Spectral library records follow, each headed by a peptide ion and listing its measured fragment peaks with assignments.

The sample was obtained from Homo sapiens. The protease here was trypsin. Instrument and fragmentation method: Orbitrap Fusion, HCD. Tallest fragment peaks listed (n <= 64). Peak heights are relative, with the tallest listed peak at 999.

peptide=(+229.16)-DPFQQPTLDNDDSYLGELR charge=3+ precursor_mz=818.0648
101.071	178	imm. Q
120.081	272	imm. F
136.076	67	imm. Y
171.113	113	internal-LG
173.457	67	?
175.119	130	y1
181.097	146	internal-PT-H2O
199.108	119	internal-PT
230.077	33	internal-DN
230.170	120	whole tag
240.098	69	?
257.125	46	internal-QQ
281.165	87	?
288.203	224	y2
292.128	33	?
294.181	49	y5^2
295.163	78	?
309.155	42	?
345.197	351	b1
359.192	103	?
417.245	34	y3
423.222	52	?
427.218	114	internal-PTLD
442.250	386	b2
474.267	258	y4
561.323	157	a3
587.351	199	y5
589.319	720	b3
606.346	85	?
689.383	173	a4
717.378	867	b4
734.404	148	?
750.416	142	y6
755.391	43	?
773.438	43	?
785.964	52	?
786.466	71	?
804.382	54	y14^2
826.432	92	?
828.421	75	?
836.028	32	?
837.447	392	y7
844.434	37	?
845.436	999	b5
859.409	42	y15-H2O^2
936.491	48	?
952.474	310	y8
1025.526	67	b7-H2O
1043.536	93	b7
1067.499	171	y9
1069.548	46	?
1154.557	54	?
1155.562	73	?
1164.519	47	y10-NH3
1181.544	284	y10
1278.556	32	y11-H2O
1279.547	107	y11-NH3
1296.570	437	y11
1392.636	42	y12-NH3
1409.655	188	y12
1510.701	95	y13
1589.740	63	y14-H2O
1590.741	98	y14-NH3
1607.755	220	y14
Probability correct: 0.99